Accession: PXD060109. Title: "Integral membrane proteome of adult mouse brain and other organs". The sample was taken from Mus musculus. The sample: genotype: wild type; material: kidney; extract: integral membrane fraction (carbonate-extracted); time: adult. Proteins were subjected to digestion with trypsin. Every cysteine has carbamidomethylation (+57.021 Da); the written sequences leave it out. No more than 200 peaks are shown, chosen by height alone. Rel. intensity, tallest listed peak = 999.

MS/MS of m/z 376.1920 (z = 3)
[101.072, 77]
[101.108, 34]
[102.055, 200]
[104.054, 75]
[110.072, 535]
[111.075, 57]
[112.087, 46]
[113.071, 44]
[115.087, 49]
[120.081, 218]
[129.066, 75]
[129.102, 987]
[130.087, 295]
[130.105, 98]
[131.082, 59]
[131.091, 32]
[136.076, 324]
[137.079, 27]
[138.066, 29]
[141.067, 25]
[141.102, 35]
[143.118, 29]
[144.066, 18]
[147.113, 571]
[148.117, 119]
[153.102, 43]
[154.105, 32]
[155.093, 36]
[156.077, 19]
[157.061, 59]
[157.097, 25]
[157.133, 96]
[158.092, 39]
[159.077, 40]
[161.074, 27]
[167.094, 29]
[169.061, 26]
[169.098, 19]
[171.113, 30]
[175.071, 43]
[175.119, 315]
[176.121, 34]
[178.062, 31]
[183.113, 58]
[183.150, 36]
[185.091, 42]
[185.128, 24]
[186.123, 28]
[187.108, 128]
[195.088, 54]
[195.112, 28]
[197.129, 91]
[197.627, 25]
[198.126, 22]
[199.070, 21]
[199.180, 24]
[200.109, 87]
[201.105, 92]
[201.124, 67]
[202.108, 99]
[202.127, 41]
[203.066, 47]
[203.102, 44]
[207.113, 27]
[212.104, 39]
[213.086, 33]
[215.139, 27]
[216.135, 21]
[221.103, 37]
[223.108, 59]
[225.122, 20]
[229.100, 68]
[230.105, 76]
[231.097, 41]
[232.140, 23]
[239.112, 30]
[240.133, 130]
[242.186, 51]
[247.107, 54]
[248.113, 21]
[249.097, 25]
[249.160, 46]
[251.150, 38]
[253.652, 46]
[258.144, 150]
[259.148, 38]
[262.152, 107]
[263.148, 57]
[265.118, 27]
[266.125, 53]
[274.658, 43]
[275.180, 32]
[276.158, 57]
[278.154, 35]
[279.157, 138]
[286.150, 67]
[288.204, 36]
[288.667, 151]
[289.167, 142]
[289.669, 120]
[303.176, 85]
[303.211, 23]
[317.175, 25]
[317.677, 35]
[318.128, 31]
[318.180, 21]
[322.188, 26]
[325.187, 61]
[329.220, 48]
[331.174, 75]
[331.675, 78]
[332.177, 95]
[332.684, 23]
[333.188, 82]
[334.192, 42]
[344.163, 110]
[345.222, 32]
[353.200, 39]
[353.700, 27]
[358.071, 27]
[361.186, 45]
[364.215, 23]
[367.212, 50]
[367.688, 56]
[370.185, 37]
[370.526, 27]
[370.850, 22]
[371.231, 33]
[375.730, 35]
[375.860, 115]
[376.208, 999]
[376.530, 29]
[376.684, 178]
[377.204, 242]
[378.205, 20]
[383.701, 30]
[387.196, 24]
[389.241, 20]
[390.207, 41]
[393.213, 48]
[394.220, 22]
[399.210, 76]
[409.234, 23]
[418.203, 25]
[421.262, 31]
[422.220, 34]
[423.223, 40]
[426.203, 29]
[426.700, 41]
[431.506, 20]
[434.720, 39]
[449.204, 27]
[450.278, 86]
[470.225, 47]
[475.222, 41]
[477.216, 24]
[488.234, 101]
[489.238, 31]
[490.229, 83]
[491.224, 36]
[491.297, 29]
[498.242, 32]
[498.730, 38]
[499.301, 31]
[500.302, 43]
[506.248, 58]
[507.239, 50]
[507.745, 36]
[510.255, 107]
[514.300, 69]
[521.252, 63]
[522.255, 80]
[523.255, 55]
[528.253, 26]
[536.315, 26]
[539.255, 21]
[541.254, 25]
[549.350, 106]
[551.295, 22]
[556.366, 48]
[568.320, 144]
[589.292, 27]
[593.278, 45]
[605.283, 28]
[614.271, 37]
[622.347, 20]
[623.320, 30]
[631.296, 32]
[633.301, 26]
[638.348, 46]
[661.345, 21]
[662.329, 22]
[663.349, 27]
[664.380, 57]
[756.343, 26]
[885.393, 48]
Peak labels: 101.108 (K immonium), 102.055 (E immonium), 129.102 (y1-18), 130.087 (y1-17), 130.105 (y1-18 isotope), 131.091 (y1-17 isotope), 136.076 (Y immonium), 137.079 (Y immonium isotope), 147.113 (y1), 148.117 (y1 isotope), 242.186 (b2), 258.144 (y2-18), 259.148 (y2-18 isotope), 276.158 (y2), 370.185 (precursor-18^3), 371.231 (b3), 426.203 (b7^2), 488.234 (y4-18), 489.238 (y4-18 isotope), 498.242 (y8-18^2), 498.730 (y8-17^2), 506.248 (y4), 507.239 (y8^2), 507.745 (y8^2 isotope), 593.278 (y5), 756.343 (y6), 885.393 (y7)
Rank 1: LKEYSETEK
Confidence in the match: 99%
Elemental formula: C49H79N11O19 | Theoretical neutral mass: 1125.5554 Da | Error: -1.1 ppm | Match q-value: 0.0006 | Taxon: Mus musculus | Stretches of unproven order: E6-T7